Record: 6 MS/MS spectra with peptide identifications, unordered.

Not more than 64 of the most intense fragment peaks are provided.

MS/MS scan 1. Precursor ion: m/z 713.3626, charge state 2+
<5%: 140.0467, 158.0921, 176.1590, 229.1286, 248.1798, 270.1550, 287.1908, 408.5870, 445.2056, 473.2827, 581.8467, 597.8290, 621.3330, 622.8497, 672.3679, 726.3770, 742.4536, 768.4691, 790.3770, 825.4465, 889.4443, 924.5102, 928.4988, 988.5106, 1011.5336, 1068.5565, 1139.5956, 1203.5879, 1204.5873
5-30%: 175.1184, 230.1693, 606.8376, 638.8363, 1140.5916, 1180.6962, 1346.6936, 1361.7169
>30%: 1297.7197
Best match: (+229.16)-GM(+15.99)C(+57.02)M(+15.99)IVVQAR (90%)
Error: -2.4 ppm
Annotated peaks: {"y1": 175.12, "y4": 473.28, "b1": 287.19, "y1-NH3": 158.09, "y2-NH3": 229.13, "y7-CH4SO": 768.47, "y8-CH4SO": 928.50, "b5-CH4SO": 790.38, "b6-CH4SO": 889.44, "b7-CH4SO": 988.51, "whole tag": 230.17}

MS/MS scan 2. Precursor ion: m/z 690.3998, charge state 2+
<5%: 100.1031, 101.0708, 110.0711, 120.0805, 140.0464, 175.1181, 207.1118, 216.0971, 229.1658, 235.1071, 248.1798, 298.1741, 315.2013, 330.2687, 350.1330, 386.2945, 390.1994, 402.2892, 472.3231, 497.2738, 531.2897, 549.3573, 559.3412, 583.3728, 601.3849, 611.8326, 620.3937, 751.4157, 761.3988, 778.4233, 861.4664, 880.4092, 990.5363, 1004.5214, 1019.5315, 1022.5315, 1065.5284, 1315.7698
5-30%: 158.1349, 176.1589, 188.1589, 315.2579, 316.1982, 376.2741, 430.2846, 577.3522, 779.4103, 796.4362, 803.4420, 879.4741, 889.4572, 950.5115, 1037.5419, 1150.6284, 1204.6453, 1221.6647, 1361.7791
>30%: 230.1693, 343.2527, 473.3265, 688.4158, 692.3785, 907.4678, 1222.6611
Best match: (+229.16)-ISFDSQPK(+229.16) (99%)
Error: -0.8 ppm
Protein match: Actin-interacting protein 1 (NEMVEDRAFT_v1g164461, A7RZB4)
Protein's organism: Nematostella vectensis
Annotated peaks: {"y1": 376.27, "y2": 473.33, "y3": 601.38, "y4": 688.42, "y5": 803.44, "y6": 950.51, "y7": 1037.54, "b1": 343.25, "b2": 430.28, "b3": 577.35, "b4": 692.38, "b5": 779.41, "b6": 907.47, "b7": 1004.52, "y3-H2O": 583.37, "y7-H2O": 1019.53, "b3-H2O": 559.34, "b5-H2O": 761.40, "b6-H2O": 889.46, "a1": 315.26, "a2": 402.29, "a3": 549.36, "a5": 751.42, "a6": 879.47, "int(SF-CO)": 207.11, "int(SQ)": 216.10, "int(SF)": 235.11, "int(SFD)": 350.13, "immonium Q": 101.07, "immonium F": 120.08, "whole tag": 230.17}

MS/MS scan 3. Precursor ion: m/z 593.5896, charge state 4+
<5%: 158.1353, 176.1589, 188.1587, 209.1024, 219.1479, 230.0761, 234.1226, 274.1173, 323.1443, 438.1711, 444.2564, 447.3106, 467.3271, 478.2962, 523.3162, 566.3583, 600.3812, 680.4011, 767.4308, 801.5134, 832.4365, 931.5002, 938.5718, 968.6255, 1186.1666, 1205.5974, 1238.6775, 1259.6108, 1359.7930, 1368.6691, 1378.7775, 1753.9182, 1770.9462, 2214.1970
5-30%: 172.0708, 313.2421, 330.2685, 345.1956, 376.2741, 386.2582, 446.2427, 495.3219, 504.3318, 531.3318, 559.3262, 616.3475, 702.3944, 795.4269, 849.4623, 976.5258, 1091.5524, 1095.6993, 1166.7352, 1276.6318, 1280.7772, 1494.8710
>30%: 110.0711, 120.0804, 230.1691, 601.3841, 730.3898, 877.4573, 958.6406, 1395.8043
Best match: (+229.16)-DTIGNFVDNAHK(+229.16)PGAK(+229.16) (99%)
Error: +1.2 ppm
Protein match: JmjC domain-containing protein (NEMVEDRAFT_v1g172835, A7SPF6)
Protein's organism: Nematostella vectensis
Annotated peaks: {"y1": 376.27, "y2": 447.31, "y3": 504.33, "y4": 601.38, "y5": 958.64, "y6": 1095.70, "y7": 1166.74, "y8": 1280.78, "y9": 1395.80, "y10": 1494.87, "b1": 345.20, "b2": 446.24, "b3": 559.33, "b4": 616.35, "b5": 730.39, "b6": 877.46, "b7": 976.53, "b8": 1091.55, "b9": 1205.60, "b10": 1276.63, "b12": 1770.95, "y9-NH3": 1378.78, "b10-NH3": 1259.61, "b12-NH3": 1753.92, "a3": 531.33, "a5": 702.39, "a6": 849.46, "p^2+": 1186.17, "int(GN)": 172.07, "int(AH)": 209.10, "int(DN)": 230.08, "int(NAH)": 323.14, "int(DNAH)": 438.17, "int(HK(+229.16)-CO)": 467.33, "int(HK(+229.16))": 495.32, "int(AHK(+229.16))": 566.36, "int(NAHK(+229.16))": 680.40, "immonium H": 110.07, "immonium F": 120.08, "whole tag": 230.17}

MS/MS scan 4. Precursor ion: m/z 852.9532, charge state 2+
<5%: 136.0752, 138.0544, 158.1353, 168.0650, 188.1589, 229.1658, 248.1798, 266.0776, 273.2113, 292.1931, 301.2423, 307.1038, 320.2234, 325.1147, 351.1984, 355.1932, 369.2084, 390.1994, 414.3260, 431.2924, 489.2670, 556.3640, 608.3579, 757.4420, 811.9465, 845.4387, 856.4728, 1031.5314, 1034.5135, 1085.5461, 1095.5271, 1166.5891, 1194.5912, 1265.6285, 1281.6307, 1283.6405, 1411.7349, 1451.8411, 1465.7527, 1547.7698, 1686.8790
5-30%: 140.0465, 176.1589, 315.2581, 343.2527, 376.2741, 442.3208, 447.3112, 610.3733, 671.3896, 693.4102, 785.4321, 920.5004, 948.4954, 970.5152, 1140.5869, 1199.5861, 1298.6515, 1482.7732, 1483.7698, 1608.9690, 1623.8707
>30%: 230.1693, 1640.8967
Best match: (+229.16)-IVNDNYM(+15.99)YAK(+229.16) (99%)
Error: -2.3 ppm
Protein match: Nucleolar protein 56 (NEMVEDRAFT_v1g170437, A7SGM6)
Protein's organism: Nematostella vectensis
Annotated peaks: {"y1": 376.27, "y2": 447.31, "y3": 610.37, "y6": 1034.51, "b1": 343.25, "b2": 442.32, "b3": 556.36, "b4": 671.39, "b5": 785.43, "b6": 948.50, "b7": 1095.53, "y4-CH4SO": 693.41, "y5-CH4SO": 856.47, "y6-CH4SO": 970.52, "y7-CH4SO": 1085.55, "y8-CH4SO": 1199.59, "y9-CH4SO": 1298.65, "b7-CH4SO": 1031.53, "b8-CH4SO": 1194.59, "b9-CH4SO": 1265.63, "a1": 315.26, "a2": 414.33, "a5": 757.44, "a6": 920.50, "immonium Y": 136.08, "whole tag": 230.17}

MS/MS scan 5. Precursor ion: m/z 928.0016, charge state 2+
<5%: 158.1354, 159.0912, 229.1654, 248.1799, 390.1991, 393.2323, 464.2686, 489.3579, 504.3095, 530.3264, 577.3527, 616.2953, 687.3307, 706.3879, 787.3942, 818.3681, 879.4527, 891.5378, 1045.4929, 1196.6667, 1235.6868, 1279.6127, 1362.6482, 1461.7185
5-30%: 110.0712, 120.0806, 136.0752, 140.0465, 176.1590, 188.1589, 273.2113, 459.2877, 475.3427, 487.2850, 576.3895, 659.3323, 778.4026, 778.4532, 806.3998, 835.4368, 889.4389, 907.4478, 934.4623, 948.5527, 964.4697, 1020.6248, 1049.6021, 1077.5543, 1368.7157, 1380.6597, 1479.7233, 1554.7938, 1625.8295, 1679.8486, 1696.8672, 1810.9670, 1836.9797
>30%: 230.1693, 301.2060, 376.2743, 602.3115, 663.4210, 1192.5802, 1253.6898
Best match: (+229.16)-AWDGFTGLDSTVK(+229.16) (99%)
Error: -2.3 ppm
Protein match: AAA+ ATPase domain-containing protein (NEMVEDRAFT_v1g159788, A7RKK0)
Protein's organism: Nematostella vectensis
Annotated peaks: {"y1": 376.27, "y2": 475.34, "y3": 576.39, "y4": 663.42, "y5": 778.45, "y6": 891.54, "y7": 948.55, "y8": 1049.60, "y9": 1196.67, "y10": 1253.69, "y11": 1368.72, "y12": 1554.79, "b1": 301.21, "b2": 487.29, "b3": 602.31, "b4": 659.33, "b5": 806.40, "b6": 907.45, "b7": 964.47, "b8": 1077.55, "b9": 1192.58, "b10": 1279.61, "b11": 1380.66, "b12": 1479.72, "y10-H2O": 1235.69, "b6-H2O": 889.44, "b11-H2O": 1362.65, "b12-H2O": 1461.72, "a1": 273.21, "a2": 459.29, "a5": 778.40, "a6": 879.45, "immonium F": 120.08, "immonium W": 159.09, "whole tag": 230.17}

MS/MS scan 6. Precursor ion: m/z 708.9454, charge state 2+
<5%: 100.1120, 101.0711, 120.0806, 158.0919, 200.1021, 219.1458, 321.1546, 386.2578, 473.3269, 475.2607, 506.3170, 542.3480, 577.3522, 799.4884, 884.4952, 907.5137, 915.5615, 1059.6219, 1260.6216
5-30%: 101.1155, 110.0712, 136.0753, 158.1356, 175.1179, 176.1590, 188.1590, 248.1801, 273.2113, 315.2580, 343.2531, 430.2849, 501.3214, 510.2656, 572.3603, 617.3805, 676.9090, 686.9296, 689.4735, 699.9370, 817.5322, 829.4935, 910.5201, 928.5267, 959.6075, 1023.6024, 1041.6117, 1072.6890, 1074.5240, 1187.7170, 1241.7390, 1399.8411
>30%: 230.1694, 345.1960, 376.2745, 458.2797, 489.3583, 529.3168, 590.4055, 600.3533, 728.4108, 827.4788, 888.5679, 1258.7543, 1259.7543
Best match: (+229.16)-DLAAQVTLK(+229.16) (99%)
Error: +0.6 ppm
Protein match: Macro domain-containing protein (NEMVEDRAFT_v1g201589, A7RST0)
Protein's organism: Nematostella vectensis
Annotated peaks: {"y1": 376.27, "y2": 489.36, "y3": 590.41, "y4": 689.47, "y5": 817.53, "y6": 888.57, "y7": 959.61, "y8": 1072.69, "b1": 345.20, "b2": 458.28, "b3": 529.32, "b4": 600.35, "b5": 728.41, "b6": 827.48, "b7": 928.53, "b8": 1041.61, "b7-H2O": 910.52, "b8-H2O": 1023.60, "a2": 430.28, "a3": 501.32, "a4": 572.36, "a6": 799.49, "p-H2O^2+": 699.94, "int(AQ)": 200.10, "immonium Q": 101.07, "whole tag": 230.17}

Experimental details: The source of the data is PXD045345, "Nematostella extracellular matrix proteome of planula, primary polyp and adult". The sample material stems from Nematostella vectensis. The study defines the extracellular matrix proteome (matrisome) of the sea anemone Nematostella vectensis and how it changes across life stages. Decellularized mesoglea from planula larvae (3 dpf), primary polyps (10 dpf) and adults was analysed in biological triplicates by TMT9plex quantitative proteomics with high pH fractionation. Proteolytic enzyme: trypsin. Instrument of acquisition: Q Exactive.